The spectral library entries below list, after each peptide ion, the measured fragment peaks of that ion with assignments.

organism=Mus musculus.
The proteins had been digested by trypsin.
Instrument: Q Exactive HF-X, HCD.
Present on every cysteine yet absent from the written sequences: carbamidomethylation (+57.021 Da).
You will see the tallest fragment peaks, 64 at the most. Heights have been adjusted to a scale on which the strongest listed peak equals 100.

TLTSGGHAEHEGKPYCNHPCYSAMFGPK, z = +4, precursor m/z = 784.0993
101.071;5 108.191;3 108.228;4 108.265;3 108.302;2 110.072;3(immonium H)
129.102;4(y1-18) 143.118;3 187.144;100(a2) 215.139;35(b2) 244.166;4(y2) 258.090;2(internal-PC)
301.188;5(y3) 316.187;5(b3) 448.256;3(y4) 511.223;2 546.249;4 579.260;16(y10(2+))
610.261;2(y15(3+)) 640.269;3 653.312;7(b13(2+)) 672.262;3(internal-PYCNH) 705.305;4(y25(4+)) 705.554;4(y25(4+) M+1)
726.066;4 726.315;5 726.564;5 730.570;14(y26(4+)) 730.817;20(y26(4+) M+1) 731.065;16(y26(4+) M+2)
758.840;3(y27(4+)) 759.089;3(y27(4+) M+1) 760.669;3(y19(3+)) 775.339;3 775.596;2 777.320;2
779.598;8(parent-18(4+)) 779.847;12(parent-17(4+)) 780.097;12(parent-17(4+) M+1) 780.589;4 827.360;2(y21(3+)) 831.345;2
867.875;3 873.047;4(y22(3+)) 881.870;9 892.054;3(y23(3+)) 900.431;3(y8) 906.374;5(y15-17(2+))
911.063;11(y24(3+)) 914.885;24(y15(2+)) 934.399;3 940.063;24(y25(3+)) 962.080;2 967.748;5
968.083;9 973.746;70(y26(3+)) 988.942;4(b18(2+)) 1007.449;6(y17(2+)) 1011.443;2(y27(3+)) 1060.455;2(y9)
1071.966;3(y18(2+)) 1091.491;3 1140.500;4(y19(2+)) 1157.514;15(y10)
Assignment confidence: very high, 99%

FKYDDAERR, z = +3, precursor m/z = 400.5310
104.053;7 110.072;17 112.051;4 112.088;5(immonium R-17) 120.081;55(immonium F) 120.090;2
129.102;89 136.062;7 136.076;19(immonium Y) 144.035;3 166.114;6(y2(2+)) 175.119;17(y1)
217.304;14 221.130;3 223.627;5 231.149;3 266.153;29(y4(2+)) 272.173;4
276.170;4(b2) 303.935;11 318.489;4 323.668;21(y5(2+)) 330.064;3 331.221;6(y2)
340.907;6 345.835;6 348.195;4 351.507;3(y8(3+)) 352.179;3 368.541;4
381.181;7(y6(2+)) 394.862;4 408.702;7 430.242;3 431.574;13 441.234;3
444.649;6 444.851;4 460.745;3 462.712;100(y7(2+)) 463.925;17 463.990;3
500.046;3 518.244;5(y8-17(2+)) 526.761;33(y8(2+)) 629.302;3(y5-17) 722.297;3
Assignment confidence: very high, 99%